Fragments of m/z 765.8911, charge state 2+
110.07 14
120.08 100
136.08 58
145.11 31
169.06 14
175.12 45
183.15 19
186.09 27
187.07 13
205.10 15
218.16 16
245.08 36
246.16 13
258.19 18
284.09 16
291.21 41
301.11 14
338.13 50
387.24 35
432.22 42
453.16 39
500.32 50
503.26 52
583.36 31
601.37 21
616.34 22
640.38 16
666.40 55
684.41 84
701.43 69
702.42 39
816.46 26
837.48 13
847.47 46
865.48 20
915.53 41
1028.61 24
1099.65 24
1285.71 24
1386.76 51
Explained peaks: [(258.19, "b1 +[iTRAQ4plex]-L"), (387.24, "b2 +E"), (500.32, "b3 +L"), (601.37, "b4 +T"), (702.42, "b5 +T"), (865.48, "b6 +Y"), (583.36, "b4-H2O"), (684.41, "b5-H2O"), (847.47, "b6-H2O"), (837.48, "a6"), (301.11, "internal GQD"), (120.08, "immonium F"), (136.08, "immonium Y"), (145.11, "whole tag")]
Ranking:
1) [iTRAQ4plex]-LELTTYLFGQDS (0.99)
Calculated mass: 1529.7735 Da
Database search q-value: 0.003
Species: Mus musculus
Measured neutral mass: 1529.768 Da

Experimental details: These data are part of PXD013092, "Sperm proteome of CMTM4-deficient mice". In terms of species, the sample is from Mus musculus. Sample details: material: sperm; itraq mix: Cmtm4 knockout and wild type. For digestion, trypsin was used. Analysis was carried out on Q Exactive.